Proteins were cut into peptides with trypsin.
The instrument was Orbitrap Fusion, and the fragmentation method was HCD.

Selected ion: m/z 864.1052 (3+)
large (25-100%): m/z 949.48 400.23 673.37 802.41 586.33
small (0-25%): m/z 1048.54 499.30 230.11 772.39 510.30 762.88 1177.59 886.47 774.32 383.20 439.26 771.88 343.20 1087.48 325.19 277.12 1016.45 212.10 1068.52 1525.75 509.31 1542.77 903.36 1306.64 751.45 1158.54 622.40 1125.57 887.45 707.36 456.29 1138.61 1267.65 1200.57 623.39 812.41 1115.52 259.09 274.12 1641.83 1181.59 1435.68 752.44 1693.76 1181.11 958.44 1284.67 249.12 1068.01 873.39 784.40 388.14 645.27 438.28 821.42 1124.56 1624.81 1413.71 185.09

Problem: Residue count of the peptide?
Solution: Length: 22 residues.

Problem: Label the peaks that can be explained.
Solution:
mz,ion
400.23,y3
499.30,y4
586.33,y5
673.37,y6
802.41,y7
949.48,y8
1048.54,y9
1177.59,y10
1306.64,y11
1435.68,y12
1693.76,y14
1068.01,y18++
1124.56,y19++
1181.11,y20++
230.11,b2
343.20,b3
456.29,b4
1284.67,b11
1413.71,b12
707.36,b12++
1542.77,b13
771.88,b13++
1641.83,b14
821.42,b14++
383.20,y3-NH3
784.40,y7-H2O
212.10,b2-H2O
325.19,b3-H2O
438.28,b4-H2O
439.26,b4-NH3
509.31,b5-H2O
510.30,b5-NH3
622.40,b6-H2O
623.39,b6-NH3
751.45,b7-H2O
1138.61,b10-NH3
1267.65,b11-NH3
1525.75,b13-NH3
762.88,b13-H2O++
1624.81,b14-NH3
812.41,b14-H2O++
249.12,internal FE-CO
259.09,internal EE
277.12,internal FE
388.14,internal EEE
772.39,b13++ 13C
1068.52,y18++ 13C

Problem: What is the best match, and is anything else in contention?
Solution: QTLLALEKEEEEEVFESSVPQR, firm

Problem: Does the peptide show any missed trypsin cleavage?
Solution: Total missed: 1 (after K8).

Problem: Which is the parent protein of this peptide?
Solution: Mitotic checkpoint serine/threonine-protein kinase BUB1 beta (BUB1B, O60566), residues 203 to 224.

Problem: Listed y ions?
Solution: y3, y4, y5, y6, y7, y8, y9, y10, y11, y12, y14, y18, y19 and y20.

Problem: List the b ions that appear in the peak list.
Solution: b2, b3, b4, b11, b12, b13 and b14.